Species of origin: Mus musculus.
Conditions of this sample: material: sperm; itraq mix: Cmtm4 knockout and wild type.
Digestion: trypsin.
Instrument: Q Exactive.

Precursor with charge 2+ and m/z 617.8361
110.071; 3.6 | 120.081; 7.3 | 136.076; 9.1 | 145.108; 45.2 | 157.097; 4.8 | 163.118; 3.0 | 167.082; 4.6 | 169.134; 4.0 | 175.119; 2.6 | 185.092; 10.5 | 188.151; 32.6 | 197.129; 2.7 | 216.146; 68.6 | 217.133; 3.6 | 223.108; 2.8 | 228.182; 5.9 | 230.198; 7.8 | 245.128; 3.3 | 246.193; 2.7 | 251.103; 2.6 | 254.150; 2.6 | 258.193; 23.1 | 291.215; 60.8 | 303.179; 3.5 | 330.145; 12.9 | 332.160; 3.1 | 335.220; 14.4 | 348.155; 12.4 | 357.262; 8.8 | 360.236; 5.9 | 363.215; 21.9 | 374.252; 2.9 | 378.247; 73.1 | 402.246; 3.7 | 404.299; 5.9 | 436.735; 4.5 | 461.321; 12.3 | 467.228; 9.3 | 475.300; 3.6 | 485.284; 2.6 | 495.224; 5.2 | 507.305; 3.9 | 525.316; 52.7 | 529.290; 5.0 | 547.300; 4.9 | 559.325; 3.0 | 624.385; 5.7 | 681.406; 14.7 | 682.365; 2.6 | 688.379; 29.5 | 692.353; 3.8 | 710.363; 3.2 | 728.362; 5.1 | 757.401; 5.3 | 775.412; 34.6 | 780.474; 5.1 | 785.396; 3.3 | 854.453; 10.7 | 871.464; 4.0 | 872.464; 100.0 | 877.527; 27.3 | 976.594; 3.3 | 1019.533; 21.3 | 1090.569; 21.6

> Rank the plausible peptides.
[+144.1021]-AFPSYFSK[+144.1021] (very high, 99%)

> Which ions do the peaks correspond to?
120.081 [imm F] | 136.076 [imm Y] | 145.108 [tag ion] | 157.097 [internal PS-28] | 167.082 [internal PS-18] | 185.092 [internal PS] | 188.151 [a1] | 216.146 [b1] | 217.133 [internal FP-28] | 223.108 [internal SY-28] | 245.128 [internal FP] | 251.103 [internal SY] | 291.215 [y1] | 330.145 [internal PSY-18] | 332.160 [internal FPS] | 335.220 [a2] | 348.155 [internal PSY] | 360.236 [y2-18] | 363.215 [b2] | 378.247 [y2] | 436.735 [y6(2+)] | 495.224 [internal FPSY] | 507.305 [y3-18] | 525.316 [y3] | 529.290 [b4-18] | 547.300 [b4] | 682.365 [a5] | 688.379 [y4] | 692.353 [b5-18] | 710.363 [b5] | 757.401 [y5-18] | 775.412 [y5] | 854.453 [y6-18] | 872.464 [y6] | 1019.533 [y7]